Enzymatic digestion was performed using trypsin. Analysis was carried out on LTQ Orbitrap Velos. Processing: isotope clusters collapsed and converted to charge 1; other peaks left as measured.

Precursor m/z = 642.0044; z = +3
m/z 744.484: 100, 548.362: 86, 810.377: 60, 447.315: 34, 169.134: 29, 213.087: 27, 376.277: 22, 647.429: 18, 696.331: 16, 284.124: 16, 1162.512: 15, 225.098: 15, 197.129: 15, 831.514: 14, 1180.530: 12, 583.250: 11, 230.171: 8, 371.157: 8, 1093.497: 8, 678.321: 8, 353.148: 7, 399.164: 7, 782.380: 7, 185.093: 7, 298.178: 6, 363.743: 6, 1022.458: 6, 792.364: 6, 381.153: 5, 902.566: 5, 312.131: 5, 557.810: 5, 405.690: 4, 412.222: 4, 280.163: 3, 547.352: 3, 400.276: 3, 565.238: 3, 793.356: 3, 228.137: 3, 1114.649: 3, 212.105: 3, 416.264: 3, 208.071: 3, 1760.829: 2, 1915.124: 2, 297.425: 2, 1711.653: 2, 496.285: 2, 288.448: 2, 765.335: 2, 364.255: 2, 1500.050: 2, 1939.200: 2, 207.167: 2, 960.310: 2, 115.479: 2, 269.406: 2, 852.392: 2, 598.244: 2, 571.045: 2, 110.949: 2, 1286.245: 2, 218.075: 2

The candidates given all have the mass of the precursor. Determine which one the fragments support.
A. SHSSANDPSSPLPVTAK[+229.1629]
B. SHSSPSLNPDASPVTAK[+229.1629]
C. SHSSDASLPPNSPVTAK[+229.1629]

B, that is, SHSSPSLNPDASPVTAK[+229.1629].

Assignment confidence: 99%
Peaks accounted for: 744.484 -> y5+; 548.362 -> y3+; 810.377 -> b8+; 447.315 -> y2+; 169.134 -> int(PV-CO); 213.087 -> int(PD); 376.277 -> y1+; 647.429 -> y4+; 696.331 -> b7+; 284.124 -> int(PDA); 1162.512 -> b12-H2O+; 225.098 -> b2+; 197.129 -> int(PV); 831.514 -> y6+; 1180.530 -> b12+; 583.250 -> b6+; 230.171 -> whole tag; 371.157 -> int(PDAS); 1093.497 -> b11+; 678.321 -> b7-H2O+; 399.164 -> b4+; 782.380 -> a8+; 185.093 -> int(SP); 298.178 -> int(PSL); 363.743 -> y5-H2O++; 1022.458 -> b10+; 792.364 -> b8-H2O+; 381.153 -> b4-H2O+; 902.566 -> y7+; 312.131 -> b3+; 405.690 -> b8++; 412.222 -> int(PSLN); 565.238 -> b6-H2O+; 793.356 -> b8-NH3+; 228.137 -> int(LN); 1114.649 -> y9+; 212.105 -> int(NP); 416.264 -> y6++